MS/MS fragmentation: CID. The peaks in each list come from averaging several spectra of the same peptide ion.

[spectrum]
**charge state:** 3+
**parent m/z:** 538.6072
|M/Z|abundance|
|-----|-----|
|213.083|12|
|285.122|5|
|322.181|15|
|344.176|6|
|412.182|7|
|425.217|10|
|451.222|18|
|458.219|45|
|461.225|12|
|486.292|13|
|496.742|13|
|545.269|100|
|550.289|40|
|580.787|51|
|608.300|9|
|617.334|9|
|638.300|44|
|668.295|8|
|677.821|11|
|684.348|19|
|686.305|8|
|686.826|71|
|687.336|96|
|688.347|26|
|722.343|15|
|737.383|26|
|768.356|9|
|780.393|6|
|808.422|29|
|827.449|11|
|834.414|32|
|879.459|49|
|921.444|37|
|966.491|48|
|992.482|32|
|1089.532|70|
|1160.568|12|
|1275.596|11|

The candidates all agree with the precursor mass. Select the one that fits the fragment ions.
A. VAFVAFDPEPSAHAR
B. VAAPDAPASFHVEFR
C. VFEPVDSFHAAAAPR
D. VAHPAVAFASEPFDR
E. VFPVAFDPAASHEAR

Best fit: B
Count of matched b and y ions: 2 for A, 17 for B, 3 for C, 1 for D and 1 for E.

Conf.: 99%
What each peak is: y9^2 (545.269); y12^2 isotope (687.336); y12^2 (686.826); y9 (1089.532); y10^2 (580.787); y12^3 (458.219); y11^2 (638.300); y4 (550.289); y7 (921.444); y6 (834.414); y8 (992.482); y3 (451.222); y13^2 (722.343); y2 (322.181); y8^2 (496.742); y10 (1160.568); y7^2 (461.225); internal PD (213.083); y11 (1275.596); y12-H2O^2 (677.821); y5^2 (344.176)